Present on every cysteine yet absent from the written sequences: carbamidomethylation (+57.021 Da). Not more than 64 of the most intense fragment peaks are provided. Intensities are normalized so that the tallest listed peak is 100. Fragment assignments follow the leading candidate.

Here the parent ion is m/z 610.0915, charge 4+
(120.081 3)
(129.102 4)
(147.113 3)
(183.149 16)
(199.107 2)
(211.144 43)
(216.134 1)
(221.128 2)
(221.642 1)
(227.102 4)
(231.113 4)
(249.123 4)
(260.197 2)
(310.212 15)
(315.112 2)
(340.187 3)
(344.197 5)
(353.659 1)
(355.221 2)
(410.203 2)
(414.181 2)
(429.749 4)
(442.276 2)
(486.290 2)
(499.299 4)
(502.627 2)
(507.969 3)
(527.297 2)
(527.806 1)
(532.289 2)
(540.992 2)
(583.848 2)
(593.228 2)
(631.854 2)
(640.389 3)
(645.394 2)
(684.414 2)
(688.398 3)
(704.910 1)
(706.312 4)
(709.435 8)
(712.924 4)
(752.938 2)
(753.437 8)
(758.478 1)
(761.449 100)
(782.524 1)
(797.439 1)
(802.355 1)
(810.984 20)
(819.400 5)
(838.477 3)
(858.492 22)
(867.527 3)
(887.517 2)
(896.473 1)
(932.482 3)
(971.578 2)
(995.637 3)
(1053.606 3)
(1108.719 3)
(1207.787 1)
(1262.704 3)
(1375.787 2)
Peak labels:
442.28	y(4)
221.64	y(4)(2+)
499.30	y(5)
709.44	y(7)
355.22	y(7)(2+)
838.48	y(8)
1053.61	y(10)
583.85	y(11)(2+)
640.39	y(12)(2+)
704.91	y(13)(2+)
753.44	y(14)(2+)
502.63	y(14)(3+)
593.23	b(5)
706.31	b(6)
353.66	b(6)(2+)
819.40	b(7)
410.20	b(7)(2+)
932.48	b(8)
Proposed sequence: NPDEHIILPEIISKEPLGPAVR
Conf.: high, 99%
Mods: none; Calculated monoisotopic mass: 2436.3377 Da; Share of listed intensity explained: 15%; Cleavages seen: 12 of 21; Protein: General L-amino acid-binding periplasmic protein AapJ (aapJ, Q52812); Neutral mass: 2436.337 Da; Order not fixed by the main ion series: N1-H5, S13-K14, P16-L17, P19-R22

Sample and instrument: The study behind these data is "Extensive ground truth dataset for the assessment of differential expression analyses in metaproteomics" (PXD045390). Enzyme used for proteolysis: trypsin. The mass spectrometer used was Orbitrap Exploris 480, with HCD as the fragmentation method.